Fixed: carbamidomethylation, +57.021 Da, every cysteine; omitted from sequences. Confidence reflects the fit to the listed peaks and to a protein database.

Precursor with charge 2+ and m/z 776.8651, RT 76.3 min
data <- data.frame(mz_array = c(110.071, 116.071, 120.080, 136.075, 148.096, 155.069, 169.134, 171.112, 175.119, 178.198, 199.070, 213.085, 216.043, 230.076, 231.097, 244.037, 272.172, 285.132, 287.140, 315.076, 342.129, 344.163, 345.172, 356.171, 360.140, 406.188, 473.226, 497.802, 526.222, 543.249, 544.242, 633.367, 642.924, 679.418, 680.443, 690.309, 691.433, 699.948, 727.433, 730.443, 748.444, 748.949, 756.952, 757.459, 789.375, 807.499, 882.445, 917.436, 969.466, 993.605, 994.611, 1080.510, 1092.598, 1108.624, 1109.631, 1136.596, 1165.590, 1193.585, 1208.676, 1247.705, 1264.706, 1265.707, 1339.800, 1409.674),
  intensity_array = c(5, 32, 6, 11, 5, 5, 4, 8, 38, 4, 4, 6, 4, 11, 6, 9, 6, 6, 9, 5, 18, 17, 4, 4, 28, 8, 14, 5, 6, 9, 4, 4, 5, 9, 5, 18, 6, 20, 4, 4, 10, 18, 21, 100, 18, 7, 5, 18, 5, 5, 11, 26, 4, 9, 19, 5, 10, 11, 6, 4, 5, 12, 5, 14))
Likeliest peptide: (+28.03)-DSELYQVFHACR
Certainty: high
Theoretical neutral mass: 1551.7140 Da | Matched intensity: 42% | Protein: Dihydropyrimidinase-related protein 5 (Dpysl5, Q9EQF6) | Location: 171-182 | Taxon: Mus musculus | Order not fixed by the main ion series: A10-C11
Ions assigned: 110.071 (immonium H) | 116.071 (a1) | 120.080 (immonium F) | 136.075 (immonium Y) | 175.119 (y1) | 213.085 (b2-H2O) | 231.097 (b2) | 285.132 (int. FH) | 342.129 (b3-H2O) | 356.171 (int. FHA) | 360.140 (b3) | 406.188 (y3) | 473.226 (b4) | 526.222 (y4-NH3) | 543.249 (y4) | 690.309 (y5) | 789.375 (y6) | 917.436 (y7) | 1080.510 (y8) | 1193.585 (y9) | 1409.674 (y11)

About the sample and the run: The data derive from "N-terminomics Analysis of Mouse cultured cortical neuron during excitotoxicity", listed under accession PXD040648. Organism of origin: Mus musculus. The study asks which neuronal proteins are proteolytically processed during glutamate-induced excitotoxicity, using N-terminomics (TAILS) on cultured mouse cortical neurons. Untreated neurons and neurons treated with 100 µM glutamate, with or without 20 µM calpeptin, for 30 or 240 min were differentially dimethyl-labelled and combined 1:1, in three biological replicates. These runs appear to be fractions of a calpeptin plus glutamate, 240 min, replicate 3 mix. The proteins were cleaved with trypsin. The mass spectrometer used was LTQ Orbitrap, with HCD as the fragmentation method.